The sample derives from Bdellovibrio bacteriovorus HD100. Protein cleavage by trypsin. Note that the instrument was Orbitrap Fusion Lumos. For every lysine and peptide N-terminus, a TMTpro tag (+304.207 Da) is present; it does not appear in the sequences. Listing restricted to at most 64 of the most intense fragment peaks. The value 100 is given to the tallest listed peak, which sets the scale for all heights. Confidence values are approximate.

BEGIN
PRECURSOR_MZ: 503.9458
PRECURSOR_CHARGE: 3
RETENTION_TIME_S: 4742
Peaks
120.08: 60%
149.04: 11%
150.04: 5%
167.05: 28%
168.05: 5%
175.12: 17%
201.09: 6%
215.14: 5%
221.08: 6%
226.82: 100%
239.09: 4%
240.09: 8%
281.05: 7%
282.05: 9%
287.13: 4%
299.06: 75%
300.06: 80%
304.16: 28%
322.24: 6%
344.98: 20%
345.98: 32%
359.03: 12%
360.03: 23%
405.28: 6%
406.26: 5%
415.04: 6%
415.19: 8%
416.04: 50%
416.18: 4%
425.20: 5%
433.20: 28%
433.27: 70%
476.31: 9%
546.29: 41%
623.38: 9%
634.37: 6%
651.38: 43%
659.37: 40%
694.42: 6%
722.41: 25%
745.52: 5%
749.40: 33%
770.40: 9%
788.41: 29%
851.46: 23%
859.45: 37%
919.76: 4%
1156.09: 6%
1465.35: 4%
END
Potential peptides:
1) QAFAELLEER - high, 99%
Chemical formula: C61[13C]7H109N15[15N]2O21; Theoretical neutral mass: 1508.8159 Da; Mass error: -0.2 ppm; Intensity explained: 47%; Bonds covered: 8 of 9; From protein: DUF4288 domain-containing protein (Bd1363, Q6MN97); Position in protein: 27-36; Taxon: Bdellovibrio bacteriovorus; Order taken from the database: A2-F3
Matched peaks:
- y_1, 175.12
- y_2, 304.16
- y_3, 433.20
- y_4, 546.29
- y_5, 659.37
- y_6, 788.41
- y_7, 859.45
- b_1, 433.27
- b_3, 651.38
- b_4, 722.41
- b_5, 851.46
- y_2-NH3, 287.13
- y_3-H2O, 415.19
- y_3-NH3, 416.18
- y_6-H2O, 770.40
- a_1, 405.28
- a_2, 476.31
- a_3, 623.38
- a_4, 694.42
- internal AE, 201.09
- imm F, 120.08